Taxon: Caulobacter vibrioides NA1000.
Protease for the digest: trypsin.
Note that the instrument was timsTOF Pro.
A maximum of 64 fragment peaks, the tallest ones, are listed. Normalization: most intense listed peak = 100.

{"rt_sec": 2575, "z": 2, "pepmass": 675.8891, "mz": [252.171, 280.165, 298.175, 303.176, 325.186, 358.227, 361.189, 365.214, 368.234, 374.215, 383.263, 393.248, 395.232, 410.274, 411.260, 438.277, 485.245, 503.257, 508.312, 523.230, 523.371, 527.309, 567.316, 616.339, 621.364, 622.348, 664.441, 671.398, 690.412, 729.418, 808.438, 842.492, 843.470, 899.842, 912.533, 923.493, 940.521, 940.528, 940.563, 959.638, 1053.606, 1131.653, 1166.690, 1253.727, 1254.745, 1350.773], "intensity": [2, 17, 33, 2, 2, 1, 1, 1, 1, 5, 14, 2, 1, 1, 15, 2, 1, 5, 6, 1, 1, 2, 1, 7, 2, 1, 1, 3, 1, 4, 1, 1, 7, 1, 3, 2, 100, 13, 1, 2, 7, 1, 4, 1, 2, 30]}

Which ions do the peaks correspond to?
y3 303.176, y4 374.215, y5 503.257, y6 616.339, y7 729.418, y7++ 365.214, y8 843.470, y9 940.521, y10 1053.606, y10++ 527.309, y11 1166.690, y12 1253.727, b3 298.175, b4 411.260, b5 508.312, b6 622.348, y5-H2O 485.245, y9-NH3 923.493, b3-H2O 280.165, b4-H2O 393.248, a4 383.263, precursor 1350.773, int. LPN 325.186, int. PNLIE 567.316

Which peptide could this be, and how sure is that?
PSLLPNLIEAAGR
Chance of being right: 99%
Next best: none

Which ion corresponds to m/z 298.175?
The annotation at m/z 298.175 is b3, which stands for the first 3 residues (PSL), charge 1+.